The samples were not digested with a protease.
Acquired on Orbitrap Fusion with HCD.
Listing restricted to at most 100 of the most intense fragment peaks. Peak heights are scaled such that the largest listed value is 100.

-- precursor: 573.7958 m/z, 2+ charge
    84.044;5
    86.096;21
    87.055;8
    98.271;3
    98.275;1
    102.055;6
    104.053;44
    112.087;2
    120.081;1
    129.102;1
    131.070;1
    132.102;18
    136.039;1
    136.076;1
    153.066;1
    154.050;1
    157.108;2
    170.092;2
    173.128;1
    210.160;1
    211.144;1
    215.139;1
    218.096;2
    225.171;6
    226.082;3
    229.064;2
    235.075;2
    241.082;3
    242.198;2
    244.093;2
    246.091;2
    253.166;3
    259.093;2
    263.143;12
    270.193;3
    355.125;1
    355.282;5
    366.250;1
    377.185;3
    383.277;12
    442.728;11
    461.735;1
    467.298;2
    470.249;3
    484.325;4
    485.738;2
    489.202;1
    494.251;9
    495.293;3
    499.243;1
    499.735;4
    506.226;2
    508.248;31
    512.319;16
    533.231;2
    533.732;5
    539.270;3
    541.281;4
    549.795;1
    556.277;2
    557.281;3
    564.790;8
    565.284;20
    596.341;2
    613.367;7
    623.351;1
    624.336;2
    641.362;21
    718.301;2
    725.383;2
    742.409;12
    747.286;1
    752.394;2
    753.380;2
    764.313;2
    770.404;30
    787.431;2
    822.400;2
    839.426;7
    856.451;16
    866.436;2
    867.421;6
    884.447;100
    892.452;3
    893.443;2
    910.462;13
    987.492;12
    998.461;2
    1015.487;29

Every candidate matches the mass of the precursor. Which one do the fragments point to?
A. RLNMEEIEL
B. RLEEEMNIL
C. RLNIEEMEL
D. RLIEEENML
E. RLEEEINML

D, RLIEEENML. The counts of b and y ions that match are 4 for A, 4 for B, 4 for C, 14 for D and 9 for E.

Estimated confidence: 99%
Matched peaks:
y1 132.102
y2 263.143
y3 377.185
y4 506.226
y6 764.313
b2 270.193
b3 383.277
b4 512.319
b5 641.362
b6 770.404
b7 884.447
b7^2 442.728
b8 1015.487
b8^2 508.248
y4-NH3 489.202
y6-NH3 747.286
b2-NH3 253.166
b3-NH3 366.250
b4-NH3 495.293
b5-H2O 623.351
b5-NH3 624.336
b6-H2O 752.394
b6-NH3 753.380
b7-H2O 866.436
b7-NH3 867.421
b8-NH3 998.461
b8-H2O^2 499.243
b8-NH3^2 499.735
a2 242.198
a3 355.282
a4 484.325
a5 613.367
a6 742.409
a7 856.451
a8 987.492
p-H2O^2 564.790
p-NH3^2 565.284
int. NM-CO 218.096
int. EN-H2O 226.082
int. EE-H2O 241.082
int. EN 244.093
int. NM 246.091
int. EE 259.093
immonium E-H2O 84.044
immonium L/I 86.096
immonium N 87.055
immonium E 102.055
immonium M 104.053
immonium R-NH3 112.087